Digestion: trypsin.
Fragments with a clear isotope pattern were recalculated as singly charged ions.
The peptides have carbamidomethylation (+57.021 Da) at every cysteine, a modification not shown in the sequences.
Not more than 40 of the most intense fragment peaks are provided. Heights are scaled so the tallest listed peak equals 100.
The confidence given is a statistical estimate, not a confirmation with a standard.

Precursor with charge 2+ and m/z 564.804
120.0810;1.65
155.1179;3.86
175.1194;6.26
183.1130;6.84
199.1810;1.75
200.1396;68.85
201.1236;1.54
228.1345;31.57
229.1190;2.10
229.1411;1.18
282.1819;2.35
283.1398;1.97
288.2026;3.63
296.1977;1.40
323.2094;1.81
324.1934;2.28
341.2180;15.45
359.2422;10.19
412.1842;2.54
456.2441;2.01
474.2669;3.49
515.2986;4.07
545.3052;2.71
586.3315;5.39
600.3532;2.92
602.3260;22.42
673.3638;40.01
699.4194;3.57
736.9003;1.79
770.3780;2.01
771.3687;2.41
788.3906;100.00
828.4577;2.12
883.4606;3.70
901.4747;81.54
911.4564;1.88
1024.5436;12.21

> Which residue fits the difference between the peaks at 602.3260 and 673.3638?
With a residue mass of 71.0371, alanine (A) matches the gap of 71.0378.

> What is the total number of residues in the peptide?
11 residues in total.

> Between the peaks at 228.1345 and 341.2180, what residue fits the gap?
A residue mass of 113.0841, that of leucine or isoleucine (L/I), matches the observed gap of 113.0835.

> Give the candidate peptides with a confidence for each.
NLIDAGADALR
Reliability: 0.99

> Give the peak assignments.
175.1194 = y1; 200.1396 = a2; 201.1236 = internal ID-CO; 228.1345 = b2; 229.1190 = internal ID; 288.2026 = y2; 323.2094 = b3-H2O; 324.1934 = b3-NH3; 341.2180 = b3; 359.2422 = y3; 456.2441 = b4; 474.2669 = y4; 545.3052 = y5; 602.3260 = y6; 673.3638 = y7; 771.3687 = y8-NH3; 788.3906 = y8; 883.4606 = y9-H2O; 901.4747 = y9